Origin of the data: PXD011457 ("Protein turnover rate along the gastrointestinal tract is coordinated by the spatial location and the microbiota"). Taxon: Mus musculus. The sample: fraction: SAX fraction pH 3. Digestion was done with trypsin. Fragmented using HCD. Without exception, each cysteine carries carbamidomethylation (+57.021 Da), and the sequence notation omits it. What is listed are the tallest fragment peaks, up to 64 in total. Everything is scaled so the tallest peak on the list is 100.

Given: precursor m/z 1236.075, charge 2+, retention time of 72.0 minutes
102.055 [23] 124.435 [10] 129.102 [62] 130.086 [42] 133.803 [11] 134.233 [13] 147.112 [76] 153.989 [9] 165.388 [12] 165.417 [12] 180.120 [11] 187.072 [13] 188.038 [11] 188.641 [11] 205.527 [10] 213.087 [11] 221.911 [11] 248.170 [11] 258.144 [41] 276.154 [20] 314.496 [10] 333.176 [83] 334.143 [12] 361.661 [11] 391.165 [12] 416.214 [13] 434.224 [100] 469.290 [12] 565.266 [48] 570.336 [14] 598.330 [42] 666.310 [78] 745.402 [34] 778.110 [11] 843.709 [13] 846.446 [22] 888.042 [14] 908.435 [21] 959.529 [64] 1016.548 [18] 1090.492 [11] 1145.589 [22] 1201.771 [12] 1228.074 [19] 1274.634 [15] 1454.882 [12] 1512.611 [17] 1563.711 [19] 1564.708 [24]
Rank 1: VVRNEFTLGEECELETMTGEK
Chance of being right: 0.99
Theoretical neutral mass: 2470.1356 Da; Explained intensity: 79%; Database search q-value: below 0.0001; From protein: Fatty acid-binding protein, liver (Fabp1, P12710); Residues: 58-78; Species: Mus musculus; Observed mass: 2470.135 Da; Residues the ladder does not order: V1-N4, C12-E13, L14-E15
Peak annotations:
102.055 [23][imm. E] 124.435 [10][?] 129.102 [62][y1-H2O+] 130.086 [42][y1-NH3+] 133.803 [11][?] 134.233 [13][?] 147.112 [76][y1+] 153.989 [9][?] 165.388 [12][?] 165.417 [12][?] 180.120 [11][?] 187.072 [13][int GE] 188.038 [11][?] 188.641 [11][?] 205.527 [10][?] 213.087 [11][?] 221.911 [11][?] 248.170 [11][?] 258.144 [41][y2-H2O+] 276.154 [20][y2+] 314.496 [10][?] 333.176 [83][y3+] 334.143 [12][int TMT] 361.661 [11][?] 391.165 [12][int TMTG] 416.214 [13][y4-H2O+] 434.224 [100][y4+] 469.290 [12][b4+] 565.266 [48][y5+] 570.336 [14][a5+] 598.330 [42][b5+] 666.310 [78][y6+] 745.402 [34][b6+] 778.110 [11][?] 843.709 [13][?] 846.446 [22][b7+] 888.042 [14][?] 908.435 [21][y8+] 959.529 [64][b8+] 1016.548 [18][b9+] 1090.492 [11][?] 1145.589 [22][b10+] 1201.771 [12][?] 1228.074 [19][?] 1274.634 [15][b11+] 1454.882 [12][?] 1512.611 [17][y13+] 1563.711 [19][b13+] 1564.708 [24][b13+ M+1]